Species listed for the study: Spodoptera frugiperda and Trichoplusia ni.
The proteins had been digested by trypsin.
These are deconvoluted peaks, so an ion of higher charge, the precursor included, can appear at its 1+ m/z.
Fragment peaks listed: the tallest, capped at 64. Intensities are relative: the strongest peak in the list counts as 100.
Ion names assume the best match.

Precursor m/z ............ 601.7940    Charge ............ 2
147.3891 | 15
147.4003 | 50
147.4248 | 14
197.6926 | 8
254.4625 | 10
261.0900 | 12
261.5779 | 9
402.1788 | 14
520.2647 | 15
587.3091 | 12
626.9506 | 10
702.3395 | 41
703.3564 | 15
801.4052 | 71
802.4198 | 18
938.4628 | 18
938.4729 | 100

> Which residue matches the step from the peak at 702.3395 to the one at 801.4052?
The separation is 99.0657, consistent with valine (V) at residue mass 99.0684.

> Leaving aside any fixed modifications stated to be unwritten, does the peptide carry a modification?
No reportable modification.

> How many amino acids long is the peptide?
10 amino acid residues.

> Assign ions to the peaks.
402.1788 b3, 520.2647 y9²⁺, 587.3091 y5, 702.3395 y6, 801.4052 y7, 938.4729 y8

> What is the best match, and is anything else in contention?
- YTHVDESVPR (99%)

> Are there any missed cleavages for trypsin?
No site was missed.

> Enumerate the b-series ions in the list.
b3.

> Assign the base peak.
m/z 938.4729 is assigned as y8, that is, the last 8 residues (HVDESVPR), charge 1+.